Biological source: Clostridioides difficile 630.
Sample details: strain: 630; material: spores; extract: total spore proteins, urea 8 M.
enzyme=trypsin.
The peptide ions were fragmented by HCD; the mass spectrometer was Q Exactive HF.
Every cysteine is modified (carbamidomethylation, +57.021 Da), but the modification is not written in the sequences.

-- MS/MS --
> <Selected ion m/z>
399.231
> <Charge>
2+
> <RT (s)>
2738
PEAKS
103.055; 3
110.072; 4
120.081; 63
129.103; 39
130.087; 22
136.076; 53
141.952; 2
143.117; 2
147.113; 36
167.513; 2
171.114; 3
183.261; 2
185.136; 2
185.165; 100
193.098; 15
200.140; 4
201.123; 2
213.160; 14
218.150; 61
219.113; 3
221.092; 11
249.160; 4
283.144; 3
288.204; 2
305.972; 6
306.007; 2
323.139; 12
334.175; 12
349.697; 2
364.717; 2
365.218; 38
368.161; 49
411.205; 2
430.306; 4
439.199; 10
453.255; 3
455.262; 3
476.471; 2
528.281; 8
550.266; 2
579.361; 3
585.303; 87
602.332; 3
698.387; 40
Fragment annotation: {"147.113": "y1", "218.150": "y2", "365.218": "y3", "528.281": "y4", "585.303": "y5", "698.387": "y6", "349.697": "y6++", "213.160": "b2", "129.103": "y1-H2O", "130.087": "y1-NH3", "200.140": "y2-H2O", "201.123": "y2-NH3", "185.165": "a2", "143.117": "internal-LG-CO", "171.114": "internal-LG", "193.098": "internal-GY-CO", "219.113": "internal-FA", "221.092": "internal-GY", "334.175": "internal-LGY", "368.161": "internal-GYF", "439.199": "internal-GYFA", "120.081": "imm(F)", "136.076": "imm(Y)"}
Candidate peptides:
1. VLGYFAK	very strong, 99%
Chemical formula: C40H60N8O9
Cleavages seen: 6 of 6
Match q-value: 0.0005
Precursor neutral mass: 796.447 Da